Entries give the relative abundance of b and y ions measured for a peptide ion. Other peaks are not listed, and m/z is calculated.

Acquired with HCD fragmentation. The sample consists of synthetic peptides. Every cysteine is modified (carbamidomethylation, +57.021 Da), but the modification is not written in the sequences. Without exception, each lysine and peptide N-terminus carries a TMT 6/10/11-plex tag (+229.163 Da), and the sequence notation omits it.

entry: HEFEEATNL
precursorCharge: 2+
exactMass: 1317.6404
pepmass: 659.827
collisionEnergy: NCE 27
{246.145, 380} y2
{347.193, 170} y3
{367.229, 50} b1
{386.695, 130} b4++
{418.230, 40} y4
{451.216, 699} b5++
{486.735, 999} b6++
{496.272, 80} b2
{537.259, 400} b7++
{547.272, 10} y5
{594.280, 310} b8++
{643.340, 110} b3
{772.383, 160} b4
{901.425, 210} b5
{972.462, 300} b6
{1073.510, 230} b7
{1187.553, 30} b8
//

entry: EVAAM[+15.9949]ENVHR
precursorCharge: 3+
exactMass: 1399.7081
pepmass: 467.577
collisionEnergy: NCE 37
{156.593, 30} y2++
{175.119, 320} y1
{206.127, 10} y3++
{312.178, 210} y2
{359.213, 260} b1
{411.246, 180} y3
{458.281, 589} b2
{525.289, 310} y4
{529.318, 999} b3
{600.355, 919} b4
{654.332, 290} y5
{747.391, 70} b5
{801.367, 30} y6
{876.433, 20} b6
{990.476, 10} b7
//

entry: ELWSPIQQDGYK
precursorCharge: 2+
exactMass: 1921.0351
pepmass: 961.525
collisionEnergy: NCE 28
{359.213, 529} b1
{376.276, 320} y1
{472.297, 679} b2
{539.339, 80} y2
{589.324, 60} y8++
{596.361, 999} y3
{632.840, 30} y9++
{658.376, 569} b3
{711.387, 200} y4
{745.408, 769} b4
{782.422, 10} y11++
{839.446, 200} y5
{842.461, 30} b5
{955.545, 200} b6
{967.505, 240} y6
{1080.589, 60} y7
{1083.604, 130} b7
{1177.641, 829} y8
{1211.662, 60} b8
{1264.673, 539} y9
{1326.689, 400} b9
{1383.711, 40} b10
{1450.753, 250} y10
{1546.774, 60} b11
{1563.837, 150} y11
//

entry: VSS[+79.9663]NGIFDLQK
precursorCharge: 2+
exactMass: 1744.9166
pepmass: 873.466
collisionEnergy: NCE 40
{329.239, 749} b1
{376.276, 999} y1
{416.271, 220} b2
{504.334, 340} y2
{617.418, 579} y3
{732.445, 190} y4
{879.514, 170} y5
{1163.662, 50} y8
//